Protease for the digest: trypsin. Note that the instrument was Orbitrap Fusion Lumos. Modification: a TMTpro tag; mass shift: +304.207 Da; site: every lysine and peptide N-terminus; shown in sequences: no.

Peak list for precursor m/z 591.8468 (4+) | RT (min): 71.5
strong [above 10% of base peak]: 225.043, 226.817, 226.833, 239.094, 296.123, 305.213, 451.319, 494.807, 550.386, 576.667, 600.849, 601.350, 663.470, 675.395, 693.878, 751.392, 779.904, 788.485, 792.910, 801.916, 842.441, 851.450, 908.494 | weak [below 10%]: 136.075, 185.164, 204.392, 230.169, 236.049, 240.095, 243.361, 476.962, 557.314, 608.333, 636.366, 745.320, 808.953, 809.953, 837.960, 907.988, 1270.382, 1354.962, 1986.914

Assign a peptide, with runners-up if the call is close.
VVDRLTPDADDTVLVK [high]

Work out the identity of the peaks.
y_1 at 451.319 | y_2 at 550.386 | y_3 at 663.470 | b_6 2+ at 494.807 | b_8 2+ at 600.849 | b_9 2+ at 636.366 | b_10 2+ at 693.878 | b_11 2+ at 751.392 | b_12 2+ at 801.916 | b_13 2+ at 851.450 | b_14 2+ at 907.988 | b_12-H2O 2+ at 792.910 | b_13-H2O 2+ at 842.441 | tag ion at 305.213 | b_8 2+ isotope at 601.350 | b_14 2+ isotope at 908.494

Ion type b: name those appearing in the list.
b6, b8, b9, b10, b11, b12, b13 and b14.

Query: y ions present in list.
y1, y2 and y3.

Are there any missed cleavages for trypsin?
Yes; the enzyme missed 1, after R4.